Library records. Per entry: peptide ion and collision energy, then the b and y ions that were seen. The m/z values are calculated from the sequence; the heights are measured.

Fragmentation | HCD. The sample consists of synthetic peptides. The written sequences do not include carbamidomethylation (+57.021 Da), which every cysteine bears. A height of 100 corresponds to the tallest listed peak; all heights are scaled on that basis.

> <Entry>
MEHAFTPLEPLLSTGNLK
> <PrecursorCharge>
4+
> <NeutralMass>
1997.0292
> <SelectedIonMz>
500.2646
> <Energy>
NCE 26
147.113   14.9 "y1"
260.197   13.9 "y2"
359.155   14.5 "b6^2"
407.681   49.5 "b7^2"
431.261   13.4 "y4"
464.223   20.8 "b8^2"
469.186   24.6 "b4"
471.785   18.8 "y9^2"
528.745   95.9 "b9^2"
532.309   16.9 "y5"
577.271   55.8 "b10^2"
616.255   36.4 "b5"
619.341   65.6 "y6"
641.374   19.6 "y12^2"
717.302   100.0 "b6"
732.425   42.5 "y7"
927.439   34.4 "b8"
942.562   12.5 "y9"
1056.482   32.4 "b9"

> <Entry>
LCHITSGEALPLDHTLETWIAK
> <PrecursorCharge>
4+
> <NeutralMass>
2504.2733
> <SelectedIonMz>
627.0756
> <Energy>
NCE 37
147.113   61.9 "y1"
218.150   70.3 "y2"
331.234   22.3 "y3"
411.181   88.3 "b3"
449.708   20.5 "b8^2"
485.227   12.7 "b9^2"
524.265   52.3 "b4"
549.801   14.3 "y9^2"
590.295   11.2 "b11^2"
607.314   26.5 "y10^2"
618.361   23.4 "y5"
625.313   33.8 "b5"
712.383   100.0 "y12^2"
747.404   27.2 "y6"
769.366   14.3 "b7"
860.488   24.1 "y7"
898.409   46.1 "b8"
961.535   29.9 "y8"
969.446   57.3 "b9"
1098.594   20.1 "y9"
1213.621   13.6 "y10"

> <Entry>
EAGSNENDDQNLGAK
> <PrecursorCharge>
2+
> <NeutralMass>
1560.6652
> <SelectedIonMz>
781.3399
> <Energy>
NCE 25
147.113   20.7 "y1"
201.087   7.9 "b2"
218.150   17.9 "y2"
258.108   5.2 "b3"
275.171   100.0 "y3"
345.140   8.8 "b4"
388.255   27.9 "y4"
459.183   6.7 "b5"
487.731   1.3 "y9^2"
502.298   30.5 "y5"
552.252   1.7 "y10^2"
588.226   9.7 "b6"
609.273   14.1 "y11^2"
630.357   19.7 "y6"
652.789   8.7 "y12^2"
681.300   39.2 "y13^2"
702.269   3.4 "b7"
716.819   13.1 "y14^2"
745.384   34.6 "y7"
817.296   3.8 "b8"
860.411   46.7 "y8"
932.323   4.3 "b9"
974.454   91.1 "y9"
1060.381   1.5 "b10"
1103.496   50.5 "y10"
1174.424   2.8 "b11"
1217.539   35.3 "y11"
1287.508   8.5 "b12"
1304.571   11.9 "y12"
1361.593   18.3 "y13"
1415.567   2.3 "b14"

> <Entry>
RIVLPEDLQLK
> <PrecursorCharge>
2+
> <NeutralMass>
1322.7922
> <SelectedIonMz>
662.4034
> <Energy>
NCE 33
147.113   20.5 "y1"
260.197   24.7 "y2"
270.192   1.4 "b2"
290.202   1.0 "b5^2"
354.724   1.7 "b6^2"
369.261   5.6 "b3"
388.255   4.3 "y3"
412.237   8.3 "b7^2"
468.779   3.7 "b8^2"
482.345   30.1 "b4"
501.340   14.7 "y4"
532.809   1.5 "b9^2"
589.351   1.2 "b10^2"
616.366   3.6 "y5"
708.440   12.3 "b6"
745.409   0.7 "y6"
823.467   100.0 "b7"
842.462   9.5 "y7"
936.551   35.9 "b8"
955.546   2.0 "y8"
1054.614   1.5 "y9"
1064.610   49.7 "b9"
1167.698   2.3 "y10"
1177.694   13.9 "b10"

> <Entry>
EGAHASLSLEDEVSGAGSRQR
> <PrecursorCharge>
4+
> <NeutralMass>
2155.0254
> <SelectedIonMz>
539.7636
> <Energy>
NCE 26
175.119   2.7 "y1"
302.170   1.6 "y5^2"
306.502   1.1 "y9^3"
366.199   8.2 "y7^2"
377.180   2.3 "b8^2"
387.858   2.3 "y11^3"
395.167   0.9 "b4"
409.715   48.7 "y8^2"
430.873   1.1 "y12^3"
433.722   1.9 "b9^2"
459.249   39.6 "y9^2"
466.204   2.0 "b5"
468.567   3.5 "y13^3"
497.578   1.6 "y14^3"
498.243   5.8 "b10^2"
523.771   30.0 "y10^2"
535.273   6.6 "y15^3"
555.757   5.3 "b11^2"
581.284   100.0 "y11^2"
620.278   3.6 "b12^2"
645.805   70.9 "y12^2"
666.321   6.0 "b7"
702.347   13.8 "y13^2"
745.863   5.4 "y14^2"
753.353   23.3 "b8"
866.437   7.1 "b9"
995.479   2.3 "b10"
1110.506   1.5 "b11"

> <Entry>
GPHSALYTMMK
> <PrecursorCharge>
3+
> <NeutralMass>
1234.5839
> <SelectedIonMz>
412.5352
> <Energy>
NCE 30
147.113   81.8 "y1"
155.081   19.7 "b2"
205.101   19.8 "y3^2"
278.153   78.8 "y2"
292.140   21.4 "b3"
409.194   39.9 "y3"
450.210   26.8 "b5"
510.241   100.0 "y4"
563.294   52.4 "b6"
673.305   55.0 "y5"

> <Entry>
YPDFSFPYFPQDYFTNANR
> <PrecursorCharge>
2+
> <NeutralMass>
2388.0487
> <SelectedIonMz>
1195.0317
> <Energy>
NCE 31
175.119   5.6 "y1"
261.123   22.2 "b2"
289.162   5.3 "y2"
360.199   5.6 "y3"
376.150   31.8 "b3"
474.242   9.4 "y4"
523.219   19.1 "b4"
575.290   13.6 "y5"
610.251   17.6 "b5"
613.283   6.4 "y10^2"
686.818   7.3 "y11^2"
722.358   11.1 "y6"
757.319   29.4 "b6"
816.876   9.1 "y13^2"
854.372   5.1 "b7"
885.421   38.1 "y7"
890.410   6.5 "y14^2"
1000.448   9.3 "y8"
1017.435   5.7 "b8"
1113.500   1.6 "y18^2"
1128.507   3.8 "y9"
1164.504   7.8 "b9"
1225.560   100.0 "y10"
1372.628   19.7 "y11"
1535.691   4.1 "y12"
1632.744   39.3 "y13"
1779.812   2.8 "y14"

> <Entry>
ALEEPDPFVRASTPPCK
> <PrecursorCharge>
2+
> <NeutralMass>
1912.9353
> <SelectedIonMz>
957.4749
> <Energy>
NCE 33
147.113   37.9 "y1"
185.128   38.8 "b2"
314.171   31.3 "b3"
404.196   19.8 "y3"
443.214   21.2 "b4"
501.249   100.0 "y4"
630.332   56.9 "y11^2"
736.372   23.5 "y13^2"
752.346   17.2 "b7"
1259.656   80.7 "y11"
1413.701   32.0 "b13"
1471.736   30.2 "y13"

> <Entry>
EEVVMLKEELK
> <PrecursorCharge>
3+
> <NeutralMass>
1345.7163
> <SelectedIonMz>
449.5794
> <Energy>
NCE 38
147.113   55.0 "y1"
259.092   30.5 "b2"
260.197   58.9 "y2"
323.692   6.6 "y5^2"
358.161   5.1 "b3"
380.234   19.2 "y6^2"
389.239   22.1 "y3"
445.754   39.0 "y7^2"
495.289   18.5 "y8^2"
518.282   70.1 "y4"
646.377   100.0 "y5"
759.461   91.7 "y6"
829.449   1.4 "b7"
890.502   56.4 "y7"
989.570   9.3 "y8"

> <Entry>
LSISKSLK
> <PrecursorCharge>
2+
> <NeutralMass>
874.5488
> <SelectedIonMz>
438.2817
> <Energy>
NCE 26
147.113   20.5 "y1"
201.123   53.7 "b2"
260.197   2.4 "y2"
338.224   28.0 "y6^2"
347.229   10.8 "y3"
381.740   64.1 "y7^2"
529.334   3.3 "b5"
562.356   72.0 "y5"
675.440   85.6 "y6"
729.451   4.1 "b7"
762.472   100.0 "y7"